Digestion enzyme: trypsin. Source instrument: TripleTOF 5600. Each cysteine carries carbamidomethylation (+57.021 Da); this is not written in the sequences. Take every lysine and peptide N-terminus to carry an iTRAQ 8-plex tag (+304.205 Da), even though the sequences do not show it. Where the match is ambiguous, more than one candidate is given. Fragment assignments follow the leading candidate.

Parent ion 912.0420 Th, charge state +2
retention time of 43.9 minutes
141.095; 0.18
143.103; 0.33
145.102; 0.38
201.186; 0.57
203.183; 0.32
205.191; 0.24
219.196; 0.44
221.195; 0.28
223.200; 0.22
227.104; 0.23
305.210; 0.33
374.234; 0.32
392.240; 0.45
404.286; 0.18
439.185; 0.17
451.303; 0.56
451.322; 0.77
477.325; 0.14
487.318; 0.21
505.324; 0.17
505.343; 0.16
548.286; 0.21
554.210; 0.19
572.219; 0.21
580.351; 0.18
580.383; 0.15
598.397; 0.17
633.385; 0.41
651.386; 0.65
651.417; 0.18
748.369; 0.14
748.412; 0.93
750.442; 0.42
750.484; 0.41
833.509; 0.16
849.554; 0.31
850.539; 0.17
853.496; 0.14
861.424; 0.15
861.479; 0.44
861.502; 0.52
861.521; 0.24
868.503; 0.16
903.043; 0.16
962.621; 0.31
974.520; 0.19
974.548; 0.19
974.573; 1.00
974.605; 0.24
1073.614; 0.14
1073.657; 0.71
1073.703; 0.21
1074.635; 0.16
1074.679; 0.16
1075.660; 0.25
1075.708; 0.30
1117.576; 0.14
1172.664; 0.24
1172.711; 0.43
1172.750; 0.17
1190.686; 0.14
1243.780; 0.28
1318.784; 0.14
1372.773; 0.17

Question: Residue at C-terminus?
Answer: Lysine (K).

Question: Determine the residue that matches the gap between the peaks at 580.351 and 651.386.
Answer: Observed difference: 71.035. Matching residue: alanine (A). Residue mass: 71.037.

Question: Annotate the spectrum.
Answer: y1 = 451.32, y2 = 580.35, y3 = 651.39, y6 = 962.62, y7 = 1075.71, y9 = 1318.78, b1 = 392.24, b2 = 505.32, b3 = 633.39, b4 = 748.41, b5 = 861.50, b6 = 974.57, b7 = 1073.66, b8 = 1172.71, b9 = 1243.78, b10 = 1372.77, b2-H2O = 487.32, a2 = 477.33, parent-H2O²⁺ = 903.04, whole tag = 305.21

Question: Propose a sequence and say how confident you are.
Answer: SLQDLLVVAEK
Reliability: 0.90

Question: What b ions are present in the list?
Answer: b1, b2, b3, b4, b5, b6, b7, b8, b9 and b10.

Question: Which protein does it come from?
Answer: CCHC-type domain-containing protein (A0ABI7ZV80), residues 453 to 463 (shared; other genes: 10).